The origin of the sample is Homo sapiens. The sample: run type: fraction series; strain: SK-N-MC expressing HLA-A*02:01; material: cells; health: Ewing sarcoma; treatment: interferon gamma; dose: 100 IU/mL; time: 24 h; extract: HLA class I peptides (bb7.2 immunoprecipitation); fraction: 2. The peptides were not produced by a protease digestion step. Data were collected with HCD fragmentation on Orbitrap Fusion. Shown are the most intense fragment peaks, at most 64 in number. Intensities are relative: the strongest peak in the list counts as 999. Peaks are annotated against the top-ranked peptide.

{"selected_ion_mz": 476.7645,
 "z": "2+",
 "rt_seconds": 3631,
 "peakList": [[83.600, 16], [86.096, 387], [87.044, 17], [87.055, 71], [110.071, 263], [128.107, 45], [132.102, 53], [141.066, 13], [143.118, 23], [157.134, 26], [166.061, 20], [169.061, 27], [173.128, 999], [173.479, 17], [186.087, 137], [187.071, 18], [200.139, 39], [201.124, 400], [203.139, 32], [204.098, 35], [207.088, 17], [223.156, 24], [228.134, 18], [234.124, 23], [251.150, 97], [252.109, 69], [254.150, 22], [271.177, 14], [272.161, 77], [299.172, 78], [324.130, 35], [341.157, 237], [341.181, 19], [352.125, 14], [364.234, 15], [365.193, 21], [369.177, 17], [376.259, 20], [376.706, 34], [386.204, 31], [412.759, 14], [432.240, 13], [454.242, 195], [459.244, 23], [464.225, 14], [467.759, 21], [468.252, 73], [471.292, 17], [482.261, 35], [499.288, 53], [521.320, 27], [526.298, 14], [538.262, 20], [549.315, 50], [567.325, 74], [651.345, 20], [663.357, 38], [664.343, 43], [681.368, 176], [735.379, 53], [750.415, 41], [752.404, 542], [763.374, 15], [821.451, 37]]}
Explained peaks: L/I immonium = 86.096, N immonium = 87.055, H immonium = 110.071, a2 = 173.128, y2-H2O = 186.087, y2-NH3 = 187.071, NI-CO internal = 200.139, b2 = 201.124, y2 = 204.098, LH-CO internal = 223.156, NI internal = 228.134, LH internal = 251.150, HN internal = 252.109, b3-H2O = 254.150, b3 = 272.161, LAN internal = 299.172, y3-NH3 = 324.130, y3 = 341.157, ILH internal = 364.234, LHN internal = 365.193, b4-NH3 = 369.177, y7^2 = 376.706, b4 = 386.204, b8^2 = 432.240, y4 = 454.242, precursor-H2O^2 = 467.759, precursor-NH3^2 = 468.252, a5 = 471.292, b5-NH3 = 482.261, b5 = 499.288, y5 = 567.325, y6-NH3 = 664.343, y6 = 681.368, y7-NH3 = 735.379, y7 = 752.404
Peptide candidates:
1. SLANILHNA 99%
Modified residues: none | Calculated mass: 951.5138 Da | Cleavages seen: 7 of 8 | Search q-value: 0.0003 | Organism: Homo sapiens | Stretches of unproven order: S1-L2